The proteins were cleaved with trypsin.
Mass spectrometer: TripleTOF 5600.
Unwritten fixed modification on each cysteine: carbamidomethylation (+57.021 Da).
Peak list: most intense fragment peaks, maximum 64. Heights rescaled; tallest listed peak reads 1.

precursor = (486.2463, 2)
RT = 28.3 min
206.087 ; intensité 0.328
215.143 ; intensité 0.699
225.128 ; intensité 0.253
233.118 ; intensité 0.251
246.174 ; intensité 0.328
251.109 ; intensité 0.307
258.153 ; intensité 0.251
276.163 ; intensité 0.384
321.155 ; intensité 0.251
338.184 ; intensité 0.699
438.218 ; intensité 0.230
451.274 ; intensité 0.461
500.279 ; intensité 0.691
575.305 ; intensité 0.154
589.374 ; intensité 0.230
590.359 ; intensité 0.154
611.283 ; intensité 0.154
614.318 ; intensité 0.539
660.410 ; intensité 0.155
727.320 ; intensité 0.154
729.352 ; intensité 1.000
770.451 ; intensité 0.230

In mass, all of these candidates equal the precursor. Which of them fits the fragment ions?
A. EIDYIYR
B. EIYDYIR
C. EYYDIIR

It is A, EIDYIYR. The b and y ion matches total 4 for A, 2 for B and 0 for C.

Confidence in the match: secure, 98%
Assignments:
  215.143 a2
  225.128 b2-H2O
  321.155 y2-NH3
  338.184 y2
  451.274 y3
  614.318 y4
  729.352 y5